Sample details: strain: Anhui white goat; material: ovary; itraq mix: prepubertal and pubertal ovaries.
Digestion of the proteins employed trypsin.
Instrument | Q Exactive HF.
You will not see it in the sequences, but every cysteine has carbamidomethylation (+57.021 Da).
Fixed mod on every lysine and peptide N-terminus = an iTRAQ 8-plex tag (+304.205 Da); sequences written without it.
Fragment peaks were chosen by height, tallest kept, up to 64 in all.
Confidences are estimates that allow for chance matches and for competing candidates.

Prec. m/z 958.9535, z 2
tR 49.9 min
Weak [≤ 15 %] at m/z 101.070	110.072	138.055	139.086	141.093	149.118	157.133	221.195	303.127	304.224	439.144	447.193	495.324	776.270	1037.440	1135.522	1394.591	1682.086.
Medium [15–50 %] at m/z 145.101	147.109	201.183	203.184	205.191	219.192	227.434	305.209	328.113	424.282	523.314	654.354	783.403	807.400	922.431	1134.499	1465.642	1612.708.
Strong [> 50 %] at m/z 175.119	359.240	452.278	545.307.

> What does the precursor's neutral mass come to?
1915.892 Da [(m/z − 1.00728) × 2].

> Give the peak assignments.
359.240: y3
545.307: y5
175.119: y1
452.278: b1
807.400: y7
1134.499: y10
523.314: b2
424.282: a1
922.431: y8
783.403: b4
654.354: b3
1465.642: y13
328.113: internal PDD
1394.591: y12
495.324: a2
1037.440: y9

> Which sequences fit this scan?
FAMEPDDFDADALR (confident)

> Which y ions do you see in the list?
y1, y3, y5, y7, y8, y9, y10, y12 and y13.

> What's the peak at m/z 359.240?
The peak at m/z 359.240 is y3: the last 3 residues (ALR), charge 1+.

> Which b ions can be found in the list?
b1, b2, b3 and b4.